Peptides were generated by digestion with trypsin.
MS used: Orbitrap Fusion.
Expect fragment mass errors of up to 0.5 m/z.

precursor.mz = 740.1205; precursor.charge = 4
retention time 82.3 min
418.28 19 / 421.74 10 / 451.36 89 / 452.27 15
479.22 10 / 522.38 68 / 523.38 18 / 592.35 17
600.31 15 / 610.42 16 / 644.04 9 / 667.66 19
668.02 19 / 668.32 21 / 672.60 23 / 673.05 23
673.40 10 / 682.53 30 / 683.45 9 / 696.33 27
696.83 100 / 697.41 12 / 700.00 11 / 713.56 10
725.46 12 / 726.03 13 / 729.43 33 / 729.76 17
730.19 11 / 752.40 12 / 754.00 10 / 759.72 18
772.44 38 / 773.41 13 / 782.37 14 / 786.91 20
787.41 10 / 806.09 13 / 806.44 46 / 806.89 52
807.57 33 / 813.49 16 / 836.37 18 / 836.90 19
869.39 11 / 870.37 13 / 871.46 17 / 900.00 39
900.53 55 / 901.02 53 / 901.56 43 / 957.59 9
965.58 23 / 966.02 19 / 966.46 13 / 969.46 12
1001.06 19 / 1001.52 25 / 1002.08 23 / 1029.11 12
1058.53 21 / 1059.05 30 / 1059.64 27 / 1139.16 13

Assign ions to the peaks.
y1 +K[+304.2071] at 451.36; y2 +A at 522.38; y3 +C[+57.0215] at 682.53; y5 +DC[+57.0215] at 957.59; b1 +[+304.2071]-L at 418.28; b8(2+) at 610.42; b10(2+) +ET at 725.46; b11(2+) +Y at 806.89; b13(2+) +GE at 900.00; b14(2+) +M at 965.58; b15(2+) +A at 1001.06; b16(2+) +D at 1058.53; y1 M+1 at 452.27; y2 M+1 at 523.38; y3 M+1 at 683.45

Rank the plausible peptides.
[+304.2071]-LC[+57.0215]TVATLRETYGEMADC[+57.0215]C[+57.0215]AK[+304.2071]
Confidence: 0.99

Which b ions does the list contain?
b1, b8, b10, b11, b13, b14, b15 and b16.

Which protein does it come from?
Albumin (ALB, Q28522), residues 90 to 109 (shared; other genes: 2).